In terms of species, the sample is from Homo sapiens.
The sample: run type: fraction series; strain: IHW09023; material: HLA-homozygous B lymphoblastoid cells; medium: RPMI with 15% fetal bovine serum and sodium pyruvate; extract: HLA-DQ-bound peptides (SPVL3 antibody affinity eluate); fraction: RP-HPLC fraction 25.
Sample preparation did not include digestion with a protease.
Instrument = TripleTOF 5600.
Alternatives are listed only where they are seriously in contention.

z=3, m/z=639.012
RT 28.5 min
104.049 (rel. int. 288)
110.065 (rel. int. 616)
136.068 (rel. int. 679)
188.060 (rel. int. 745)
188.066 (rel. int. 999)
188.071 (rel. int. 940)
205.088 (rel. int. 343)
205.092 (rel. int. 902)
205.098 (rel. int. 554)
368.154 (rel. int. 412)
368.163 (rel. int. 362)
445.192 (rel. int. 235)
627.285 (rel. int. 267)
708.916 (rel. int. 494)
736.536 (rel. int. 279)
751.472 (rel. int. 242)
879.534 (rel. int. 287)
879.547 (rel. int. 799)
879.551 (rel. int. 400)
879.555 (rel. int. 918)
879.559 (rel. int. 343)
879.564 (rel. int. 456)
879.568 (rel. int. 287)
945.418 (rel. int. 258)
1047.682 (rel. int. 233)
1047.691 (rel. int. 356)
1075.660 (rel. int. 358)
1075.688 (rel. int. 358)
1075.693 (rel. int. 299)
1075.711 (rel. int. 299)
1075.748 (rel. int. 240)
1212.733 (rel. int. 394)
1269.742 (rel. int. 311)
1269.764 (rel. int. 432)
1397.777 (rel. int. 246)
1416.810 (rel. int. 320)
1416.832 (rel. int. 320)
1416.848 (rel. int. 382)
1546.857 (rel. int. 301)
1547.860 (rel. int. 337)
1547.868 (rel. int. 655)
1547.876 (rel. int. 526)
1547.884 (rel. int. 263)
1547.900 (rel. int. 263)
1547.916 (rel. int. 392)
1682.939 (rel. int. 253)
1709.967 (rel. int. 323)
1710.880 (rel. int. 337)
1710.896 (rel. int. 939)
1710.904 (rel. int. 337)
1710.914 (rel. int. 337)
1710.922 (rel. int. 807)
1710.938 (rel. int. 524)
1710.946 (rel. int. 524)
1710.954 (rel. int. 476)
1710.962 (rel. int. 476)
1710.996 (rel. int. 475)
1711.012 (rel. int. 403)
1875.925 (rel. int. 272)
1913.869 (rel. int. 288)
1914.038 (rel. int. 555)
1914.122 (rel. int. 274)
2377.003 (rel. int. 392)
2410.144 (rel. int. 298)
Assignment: KPRAIVVDPVHGFMYW, 0.90
Modifications: none; Formula: C92H135N23O20S; Calculated mass: 1913.9974 Da; Intensity explained: 17%; Cleavages seen: 7 of 15; Organism: Homo sapiens; Order not fixed by the main ion series: K1-D8, P9-V10
What each peak is: b8 at 879.547 | y1 at 205.098 | b13++ at 708.916 | b11 at 1212.733 | y2 at 368.163 | b10 at 1075.660 | b14 at 1547.860 | b15 at 1710.914 | b13 at 1416.810 | b12 at 1269.742 | a15 at 1682.939 | a10 at 1047.682